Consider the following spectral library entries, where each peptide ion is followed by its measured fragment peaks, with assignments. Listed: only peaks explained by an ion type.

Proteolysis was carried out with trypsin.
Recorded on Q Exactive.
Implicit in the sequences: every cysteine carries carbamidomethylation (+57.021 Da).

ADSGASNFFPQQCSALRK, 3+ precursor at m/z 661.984
• m/z 145.061; RelativeIntensity 196; assignment internal SG
• m/z 147.113; RelativeIntensity 39; assignment y1
• m/z 159.077; RelativeIntensity 293; assignment a2
• m/z 185.056; RelativeIntensity 35; assignment internal DS-H2O
• m/z 187.071; RelativeIntensity 330; assignment b2
• m/z 198.088; RelativeIntensity 41; assignment internal SGA-H2O
• m/z 202.082; RelativeIntensity 258; assignment internal SN
• m/z 203.066; RelativeIntensity 31; assignment internal DS
• m/z 216.098; RelativeIntensity 150; assignment internal SGA
• m/z 226.119; RelativeIntensity 190; assignment internal PQ
• m/z 234.124; RelativeIntensity 31; assignment internal NF-CO
• m/z 242.077; RelativeIntensity 97; assignment internal DSG-H2O
• m/z 260.087; RelativeIntensity 33; assignment internal DSG
• m/z 262.118; RelativeIntensity 102; assignment internal NF
• m/z 303.130; RelativeIntensity 29; assignment a4
• m/z 303.214; RelativeIntensity 91; assignment y2
• m/z 313.114; RelativeIntensity 210; assignment b4-H2O
• m/z 331.124; RelativeIntensity 32; assignment b4
• m/z 349.151; RelativeIntensity 264; assignment internal SNF
• m/z 354.177; RelativeIntensity 42; assignment internal PQQ
• m/z 544.287; RelativeIntensity 85; assignment y9^2
• m/z 574.367; RelativeIntensity 80; assignment y5
• m/z 617.821; RelativeIntensity 33; assignment y10^2
• m/z 672.281; RelativeIntensity 36; assignment internal PQQCSA
• m/z 732.294; RelativeIntensity 31; assignment b8-H2O
• m/z 734.396; RelativeIntensity 145; assignment y6
• m/z 862.457; RelativeIntensity 172; assignment y7
• m/z 990.515; RelativeIntensity 45; assignment y8
• m/z 1070.542; RelativeIntensity 38; assignment y9-NH3
• m/z 1087.568; RelativeIntensity 1000; assignment y9
• m/z 1234.636; RelativeIntensity 258; assignment y10
Estimated probability: 0.99

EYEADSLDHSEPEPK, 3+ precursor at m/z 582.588
• m/z 129.102; RelativeIntensity 320; assignment y1-H2O
• m/z 130.087; RelativeIntensity 115; assignment y1-NH3
• m/z 136.076; RelativeIntensity 761; assignment imm(Y)
• m/z 147.113; RelativeIntensity 228; assignment y1
• m/z 173.092; RelativeIntensity 32; assignment internal EA-CO
• m/z 173.129; RelativeIntensity 59; assignment internal SL-CO
• m/z 183.077; RelativeIntensity 49; assignment internal EA-H2O
• m/z 199.108; RelativeIntensity 35; assignment internal EP-CO
• m/z 201.087; RelativeIntensity 31; assignment internal EA
• m/z 201.124; RelativeIntensity 43; assignment internal SL
• m/z 203.066; RelativeIntensity 33; assignment internal DS
• m/z 225.098; RelativeIntensity 18; assignment internal HS
• m/z 226.155; RelativeIntensity 235; assignment y2-H2O
• m/z 227.103; RelativeIntensity 50; assignment internal EP
• m/z 244.166; RelativeIntensity 1000; assignment y2
• m/z 253.093; RelativeIntensity 43; assignment internal DH
• m/z 265.118; RelativeIntensity 420; assignment a2
• m/z 274.103; RelativeIntensity 37; assignment internal ADS
• m/z 275.103; RelativeIntensity 201; assignment b2-H2O
• m/z 293.113; RelativeIntensity 62; assignment b2
• m/z 355.197; RelativeIntensity 36; assignment y3-H2O
• m/z 404.145; RelativeIntensity 84; assignment b3-H2O
• m/z 470.261; RelativeIntensity 213; assignment y4
• m/z 599.303; RelativeIntensity 38; assignment y5
• m/z 662.805; RelativeIntensity 32; assignment y12^2
• m/z 686.336; RelativeIntensity 93; assignment y6
• m/z 823.395; RelativeIntensity 69; assignment y7
• m/z 938.423; RelativeIntensity 69; assignment y8
Estimated probability: 0.99

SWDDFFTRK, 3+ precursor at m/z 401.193
• m/z 84.082; RelativeIntensity 68; assignment imm(K-NH3)
• m/z 88.040; RelativeIntensity 41; assignment imm(D)
• m/z 120.081; RelativeIntensity 1000; assignment imm(F)
• m/z 129.102; RelativeIntensity 45; assignment y1-H2O
• m/z 130.087; RelativeIntensity 41; assignment y1-NH3
• m/z 147.113; RelativeIntensity 15; assignment y1
• m/z 159.092; RelativeIntensity 231; assignment imm(W)
• m/z 203.066; RelativeIntensity 94; assignment internal DD-CO
• m/z 231.061; RelativeIntensity 76; assignment internal DD
• m/z 246.124; RelativeIntensity 304; assignment a2
• m/z 274.119; RelativeIntensity 77; assignment b2
• m/z 276.167; RelativeIntensity 61; assignment y4^2
• m/z 303.214; RelativeIntensity 34; assignment y2
• m/z 378.129; RelativeIntensity 31; assignment internal DDF
• m/z 386.251; RelativeIntensity 17; assignment y3-H2O
• m/z 387.236; RelativeIntensity 13; assignment y3-NH3
• m/z 404.262; RelativeIntensity 202; assignment y3
• m/z 405.224; RelativeIntensity 18; assignment internal FTR
• m/z 464.730; RelativeIntensity 13; assignment y7^2
• m/z 533.320; RelativeIntensity 13; assignment y4-H2O
• m/z 534.305; RelativeIntensity 12; assignment y4-NH3
• m/z 551.331; RelativeIntensity 242; assignment y4
• m/z 698.399; RelativeIntensity 102; assignment y5
• m/z 813.427; RelativeIntensity 34; assignment y6
• m/z 928.453; RelativeIntensity 12; assignment y7
Estimated probability: 0.99